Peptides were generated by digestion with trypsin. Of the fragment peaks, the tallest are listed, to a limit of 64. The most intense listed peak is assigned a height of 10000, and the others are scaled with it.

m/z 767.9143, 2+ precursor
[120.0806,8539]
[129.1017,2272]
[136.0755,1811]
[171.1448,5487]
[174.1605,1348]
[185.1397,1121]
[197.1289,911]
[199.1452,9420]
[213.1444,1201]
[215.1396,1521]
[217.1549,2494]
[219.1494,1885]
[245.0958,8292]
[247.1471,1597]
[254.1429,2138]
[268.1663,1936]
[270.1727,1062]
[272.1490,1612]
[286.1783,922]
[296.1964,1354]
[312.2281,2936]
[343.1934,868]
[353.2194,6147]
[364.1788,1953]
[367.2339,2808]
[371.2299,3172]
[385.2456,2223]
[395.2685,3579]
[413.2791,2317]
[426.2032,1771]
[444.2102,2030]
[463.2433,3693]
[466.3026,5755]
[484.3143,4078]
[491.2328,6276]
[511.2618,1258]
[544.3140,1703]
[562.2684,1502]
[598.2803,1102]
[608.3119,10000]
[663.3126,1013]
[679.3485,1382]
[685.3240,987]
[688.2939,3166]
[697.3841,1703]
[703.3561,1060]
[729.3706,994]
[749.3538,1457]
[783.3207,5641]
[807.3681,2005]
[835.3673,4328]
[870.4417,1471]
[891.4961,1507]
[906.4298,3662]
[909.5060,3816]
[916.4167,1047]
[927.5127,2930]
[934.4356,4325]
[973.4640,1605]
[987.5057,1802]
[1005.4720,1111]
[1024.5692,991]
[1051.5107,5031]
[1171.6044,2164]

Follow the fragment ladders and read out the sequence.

Converting the precursor at m/z 767.9143 (2+) to neutral mass gives 1533.814 Da.

y ions in order from the C-terminus, measured from water plus a proton (19.018):
y2 217.1549: +198.1371 = a mass that would fit V + V
y4 511.2618: +294.1069 = a gap that may be F + M(+15.99), or M + Y (this step gives no order)
y5 608.3119: +97.0501 = P
y6 679.3485: +71.0366 = A
y(n) 1051.5107: +372.1622 = a mass that would fit W + W
Step from the final y ion to the whole peptide (MH+): 483.31 = a stretch of undetermined residues

b series (read from the N-terminus; start 1.007, a proton):
b2 199.1452: +198.1379 = a mass that would fit V + V
b3 312.2281: +113.0829 = L/I
b4 413.2791: +101.0510 = T
b5 484.3143: +71.0352 = A
b(n) 927.5127: +443.1984 = a stretch of undetermined residues
b(n) 1024.5692: +97.0565 = P
b(n) 1171.6044: +147.0352 = M(+15.99)
From: last b ion; to: whole peptide (MH+ - H2O); difference: 345.21 = a stretch of undetermined residues

From b 1171.6044, y 217.1549 and the neutral mass: 147.07 = F

Together the steps give [gap 198.1379]LTA[gap 372.1622]APM[+15.9949]F[gap 198.1371], with each open stretch written as its mass. Leu and Ile weigh the same, so both are written L.

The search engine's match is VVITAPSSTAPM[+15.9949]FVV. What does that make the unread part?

198.1379 = VV (calculated 198.137)
372.1622 = PSST (calculated 372.164)
198.1371 = VV (calculated 198.137)
Calculated mass 1533.811 Da; observed 1533.814 Da.

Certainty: 90%
Close rivals: VVITAPSSTAP[+15.9949]MFVV, probability 5%
Annotation under the best match:
- 120.0806: imm. F
- 199.1452: b2
- 217.1549: y2
- 268.1663: internal ITA-H2O
- 286.1783: internal ITA
- 312.2281: b3
- 385.2456: internal VITA
- 395.2685: b4-H2O
- 413.2791: b4
- 444.2102: internal PSSTA
- 466.3026: b5-H2O
- 484.3143: b5
- 491.2328: internal PM[+15.9949]FV
- 511.2618: y4
- 544.3140: y5-CH4SO
- 608.3119: y5
- 679.3485: y6
- 909.5060: b10-H2O
- 927.5127: b10
- 1024.5692: b11
- 1051.5107: y10
- 1171.6044: b12